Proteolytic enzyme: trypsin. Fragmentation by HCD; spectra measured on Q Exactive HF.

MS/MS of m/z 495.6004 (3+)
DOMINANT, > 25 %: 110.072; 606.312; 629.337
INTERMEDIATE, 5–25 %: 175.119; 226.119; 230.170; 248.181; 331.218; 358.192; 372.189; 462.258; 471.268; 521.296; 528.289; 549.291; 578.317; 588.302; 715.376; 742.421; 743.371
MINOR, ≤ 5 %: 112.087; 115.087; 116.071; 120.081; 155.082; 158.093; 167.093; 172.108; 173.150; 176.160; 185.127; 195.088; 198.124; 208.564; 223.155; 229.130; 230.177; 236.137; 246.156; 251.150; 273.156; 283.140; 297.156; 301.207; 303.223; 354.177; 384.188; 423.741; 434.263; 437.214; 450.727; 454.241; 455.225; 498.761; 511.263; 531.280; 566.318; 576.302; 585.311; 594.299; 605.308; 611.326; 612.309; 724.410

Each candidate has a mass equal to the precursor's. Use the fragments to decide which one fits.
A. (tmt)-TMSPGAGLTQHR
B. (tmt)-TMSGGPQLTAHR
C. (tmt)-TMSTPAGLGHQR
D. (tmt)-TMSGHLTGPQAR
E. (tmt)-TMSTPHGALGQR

The answer is D.

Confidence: 99%
Fragment assignments:
ion	m/z
y1+ +R	175.119
y2+ +A	246.156
y4+ +PQ	471.268
y4++	236.137
y5+ +G	528.289
y6+ +T	629.337
y7+ +L	742.421
b1+ +(tmt)-T	331.218
b2+ +M	462.258
b3+ +S	549.291
b4+ +G	606.312
b5+ +H	743.371
b5++	372.189
y1-NH3+	158.093
y2-NH3+	229.130
y4-NH3+	454.241
y5-NH3+	511.263
y6-H2O+	611.326
y6-NH3+	612.309
y7-H2O+	724.410
b3-H2O+	531.280
b4-H2O+	588.302
b8-H2O++	498.761
a1+	303.223
a2+	434.263
a3+	521.296
a4+	578.317
a5+	715.376
int(GP)	155.082
int(GH-CO)	167.093
int(GH)	195.088
int(PQ-CO)	198.124
int(HL-CO)	223.155
int(PQ)	226.119
int(HL)	251.150
int(GPQ)	283.140
int(PQA)	297.156
int(GPQA)	354.177
int(TGPQ)	384.188
Imm-H	110.072
Imm-R-NH3	112.087
tag ion	230.170